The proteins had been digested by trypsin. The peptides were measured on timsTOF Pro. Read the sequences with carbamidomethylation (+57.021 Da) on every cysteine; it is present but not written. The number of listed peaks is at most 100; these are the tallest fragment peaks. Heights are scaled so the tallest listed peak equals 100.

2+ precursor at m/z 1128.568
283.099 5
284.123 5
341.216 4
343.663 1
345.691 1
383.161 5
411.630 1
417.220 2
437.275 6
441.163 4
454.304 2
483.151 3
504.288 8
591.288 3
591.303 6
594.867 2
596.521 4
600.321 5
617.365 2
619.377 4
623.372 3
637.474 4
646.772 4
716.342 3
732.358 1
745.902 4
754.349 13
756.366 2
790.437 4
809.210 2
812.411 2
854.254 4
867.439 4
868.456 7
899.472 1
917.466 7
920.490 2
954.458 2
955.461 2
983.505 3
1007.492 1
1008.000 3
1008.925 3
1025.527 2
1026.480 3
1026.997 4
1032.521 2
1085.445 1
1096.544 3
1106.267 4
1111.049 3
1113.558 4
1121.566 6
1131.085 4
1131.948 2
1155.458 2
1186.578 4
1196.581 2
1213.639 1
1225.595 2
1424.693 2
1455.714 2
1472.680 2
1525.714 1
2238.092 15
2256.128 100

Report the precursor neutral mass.
Applying (m/z − 1.00728) × 2 yields 2255.121 Da.

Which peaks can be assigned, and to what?
y4 417.220, y6 591.288, y7 754.349, y8 867.439, y9 954.458, y12 1225.595, y20++ 1008.000, b3 341.216, b4 454.304, b5 617.365, b8 917.466, y10-H2O 1007.492, b4-NH3 437.275, b8-H2O 899.472, b12-H2O 1213.639, precursor 2256.128

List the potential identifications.
QLVLYDANGGTVASLYSSGQGR
Conf.: near certain

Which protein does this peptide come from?
Outer membrane lipoprotein omp19 (omp19, P0C109), residues 141 to 162.

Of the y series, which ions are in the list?
y4, y6, y7, y8, y9, y12 and y20.

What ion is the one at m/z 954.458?
The peak at m/z 954.458 is y9: the last 9 residues (SLYSSGQGR), charge 1+.